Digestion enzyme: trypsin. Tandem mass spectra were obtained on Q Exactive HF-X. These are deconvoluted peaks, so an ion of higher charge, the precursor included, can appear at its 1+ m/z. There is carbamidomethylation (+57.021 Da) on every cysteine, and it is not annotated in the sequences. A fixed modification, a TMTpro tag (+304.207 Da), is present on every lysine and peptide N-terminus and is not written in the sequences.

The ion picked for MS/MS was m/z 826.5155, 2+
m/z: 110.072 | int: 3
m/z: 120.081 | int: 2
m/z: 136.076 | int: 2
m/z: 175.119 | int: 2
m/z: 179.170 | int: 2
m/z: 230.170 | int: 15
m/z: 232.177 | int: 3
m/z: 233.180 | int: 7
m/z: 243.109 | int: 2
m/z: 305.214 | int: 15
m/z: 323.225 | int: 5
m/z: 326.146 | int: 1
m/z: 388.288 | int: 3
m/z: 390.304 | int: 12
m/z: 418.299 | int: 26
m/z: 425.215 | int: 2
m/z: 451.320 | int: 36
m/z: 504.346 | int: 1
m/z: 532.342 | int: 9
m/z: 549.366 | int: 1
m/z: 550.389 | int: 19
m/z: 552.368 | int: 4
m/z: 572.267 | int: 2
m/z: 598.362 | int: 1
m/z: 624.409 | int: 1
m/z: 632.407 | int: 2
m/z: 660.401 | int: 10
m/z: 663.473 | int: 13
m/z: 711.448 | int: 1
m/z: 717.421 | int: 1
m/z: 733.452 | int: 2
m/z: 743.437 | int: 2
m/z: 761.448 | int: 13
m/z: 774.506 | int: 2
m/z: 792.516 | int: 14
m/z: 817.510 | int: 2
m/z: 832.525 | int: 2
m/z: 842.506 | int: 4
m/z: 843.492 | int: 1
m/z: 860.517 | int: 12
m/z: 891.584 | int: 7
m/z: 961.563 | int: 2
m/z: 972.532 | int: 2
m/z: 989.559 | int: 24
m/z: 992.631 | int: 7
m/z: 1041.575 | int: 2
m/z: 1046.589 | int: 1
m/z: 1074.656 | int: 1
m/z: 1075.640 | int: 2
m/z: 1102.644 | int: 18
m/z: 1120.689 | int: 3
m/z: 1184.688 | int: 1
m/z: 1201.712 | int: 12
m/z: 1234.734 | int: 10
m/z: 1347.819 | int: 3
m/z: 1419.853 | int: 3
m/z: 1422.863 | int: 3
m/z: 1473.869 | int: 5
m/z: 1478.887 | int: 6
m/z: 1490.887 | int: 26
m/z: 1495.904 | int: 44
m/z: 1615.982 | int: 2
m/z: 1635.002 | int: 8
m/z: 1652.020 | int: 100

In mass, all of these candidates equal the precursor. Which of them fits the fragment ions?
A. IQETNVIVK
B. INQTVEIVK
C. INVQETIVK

Select B (INQTVEIVK).

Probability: 99%
Fragment assignments:
mz,ion
1652.020,precursor
451.320,y1
418.299,b1
989.559,b6
550.389,y2
1102.644,b7
305.214,intact tag
792.516,y4
761.448,b4
663.473,y3
860.517,b5
1201.712,b8
390.304,a1
660.401,b3
1234.734,y8
532.342,b2
992.631,y6
891.584,y5
842.506,b5-18
1120.689,y7
743.437,b4-18
817.510,precursor-18^2+
972.532,b6-17
961.563,a6
632.407,a3
832.525,a5
774.506,y4-18
243.109,int. NQ
733.452,a4
1074.656,a7
1184.688,b8-17
504.346,a2
843.492,b5-17